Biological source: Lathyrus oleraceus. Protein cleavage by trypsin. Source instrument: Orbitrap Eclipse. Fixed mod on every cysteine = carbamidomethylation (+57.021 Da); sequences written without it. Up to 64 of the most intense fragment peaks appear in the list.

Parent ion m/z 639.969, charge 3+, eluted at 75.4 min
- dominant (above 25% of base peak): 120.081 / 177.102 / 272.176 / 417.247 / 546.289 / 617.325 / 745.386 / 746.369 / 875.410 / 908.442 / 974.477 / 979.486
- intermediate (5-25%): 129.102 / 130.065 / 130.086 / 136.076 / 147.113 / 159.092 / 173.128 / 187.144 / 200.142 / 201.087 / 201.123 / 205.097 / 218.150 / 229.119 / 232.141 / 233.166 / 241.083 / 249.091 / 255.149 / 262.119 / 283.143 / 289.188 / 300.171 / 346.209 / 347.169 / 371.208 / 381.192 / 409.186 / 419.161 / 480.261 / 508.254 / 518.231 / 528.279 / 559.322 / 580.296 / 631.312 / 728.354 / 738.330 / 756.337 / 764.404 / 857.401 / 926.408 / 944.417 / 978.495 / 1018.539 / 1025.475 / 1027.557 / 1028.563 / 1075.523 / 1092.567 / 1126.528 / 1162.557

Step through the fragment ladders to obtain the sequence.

A precursor at m/z 639.969 with charge 3+ means a neutral mass of 1916.885 Da.

Start at 19.018 (water plus a proton) and follow the y series from the C-terminus:
y1 147.113: +128.095 = K
y2 218.150: +71.037 = A
y3 289.188: +71.038 = A
y4 346.209: +57.021 = G
y5 417.247: +71.038 = A
y6 546.289: +129.042 = E
y7 617.325: +71.036 = A
y8 746.369: +129.044 = E
y9 875.410: +129.041 = E
y10 974.477: +99.067 = V
y11 1075.523: +101.046 = T
y12 1162.557: +87.034 = S
The whole peptide (MH+) lies 755.34 above the last y ion, matching an open gap

The b-ion series, read from the N-terminus, with a start of 1.007 (one proton):
b2 205.097: +204.090 = possibly F + G (order not shown)
b3 262.119: +57.022 = G
b4 409.186: +147.067 = F
b5 508.254: +99.068 = V
b7 756.337: +248.083 = possibly M(+15.99) + T (order not shown)
b9 944.417: +188.080 = possibly G + M, or S + T (order not shown)

Partial sequence: [204.090]GFV[248.083]STVEEAEAGAAK.

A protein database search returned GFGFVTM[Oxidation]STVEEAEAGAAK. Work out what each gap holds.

GF weighs 204.090, for the gap of 204.090.
TM[Oxidation] weighs 248.083, for the gap of 248.083.
Total: 1916.883 Da calculated, 1916.885 Da from the precursor.

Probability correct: 0.99
Peak identities: 120.081 -> immonium F | 129.102 -> y1-H2O | 130.086 -> y1-NH3 | 147.113 -> y1 | 177.102 -> a2 | 201.087 -> EA internal | 201.123 -> y2-NH3 | 205.097 -> b2 | 218.150 -> y2 | 229.119 -> VE internal | 249.091 -> TM[Oxidation] internal | 262.119 -> b3 | 289.188 -> y3 | 346.209 -> y4 | 381.192 -> a4 | 409.186 -> b4 | 417.247 -> y5 | 480.261 -> a5 | 508.254 -> b5 | 528.279 -> y6-H2O | 546.289 -> y6 | 617.325 -> y7 | 728.354 -> y8-H2O | 738.330 -> b7-H2O | 746.369 -> y8 | 756.337 -> b7 | 857.401 -> y17²⁺ | 875.410 -> y9 | 926.408 -> b9-H2O | 944.417 -> b9 | 974.477 -> y10 | 979.486 -> b10-CH4SO | 1025.475 -> b10-H2O | 1075.523 -> y11 | 1162.557 -> y12